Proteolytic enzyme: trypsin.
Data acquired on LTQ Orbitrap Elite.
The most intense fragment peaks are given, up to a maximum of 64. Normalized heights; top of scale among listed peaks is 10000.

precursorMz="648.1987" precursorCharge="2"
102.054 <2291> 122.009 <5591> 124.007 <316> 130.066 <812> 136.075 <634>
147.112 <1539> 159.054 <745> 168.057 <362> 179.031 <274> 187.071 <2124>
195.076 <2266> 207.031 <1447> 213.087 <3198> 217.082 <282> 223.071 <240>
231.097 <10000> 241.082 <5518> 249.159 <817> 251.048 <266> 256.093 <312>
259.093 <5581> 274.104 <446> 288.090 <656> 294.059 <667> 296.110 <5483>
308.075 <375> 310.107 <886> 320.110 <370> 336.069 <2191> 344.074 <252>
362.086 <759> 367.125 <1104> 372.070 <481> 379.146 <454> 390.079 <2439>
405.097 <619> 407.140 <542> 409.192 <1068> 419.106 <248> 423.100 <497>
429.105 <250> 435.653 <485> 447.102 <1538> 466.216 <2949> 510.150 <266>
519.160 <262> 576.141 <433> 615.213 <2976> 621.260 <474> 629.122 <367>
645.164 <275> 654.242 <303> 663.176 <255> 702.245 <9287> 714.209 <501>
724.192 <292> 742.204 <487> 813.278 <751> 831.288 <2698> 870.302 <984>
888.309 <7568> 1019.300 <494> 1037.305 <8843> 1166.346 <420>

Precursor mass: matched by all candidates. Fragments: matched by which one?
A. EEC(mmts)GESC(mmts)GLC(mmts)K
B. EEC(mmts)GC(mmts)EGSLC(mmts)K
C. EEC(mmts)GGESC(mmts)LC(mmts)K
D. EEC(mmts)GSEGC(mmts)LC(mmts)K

Candidate A: EEC(mmts)GESC(mmts)GLC(mmts)K. The b and y ions that match come to 12 for A, 9 for B, 9 for C and 10 for D.

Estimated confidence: 99%
Fragment ions:
147.112: y1
296.110: y2
409.192: y3
466.216: y4
615.213: y5
702.245: y6
831.288: y7
888.309: y8
1037.305: y9
519.160: y9++
1166.346: y10
259.093: b2
813.278: y7-H2O
407.140: y7-H2O++
870.302: y8-H2O
435.653: y8-H2O++
1019.300: y9-H2O
510.150: y9-H2O++
241.082: b2-H2O
390.079: b3-H2O
447.102: b4-H2O
576.141: b5-H2O
663.176: b6-H2O
102.054: a1
231.097: a2
187.071: internal-GE
217.082: internal-ES
256.093: internal-GES-H2O
274.104: internal-GES
294.059: internal-SC(mmts)G
320.110: internal-C(mmts)GL
336.069: internal-EC(mmts)G
423.100: internal-C(mmts)GES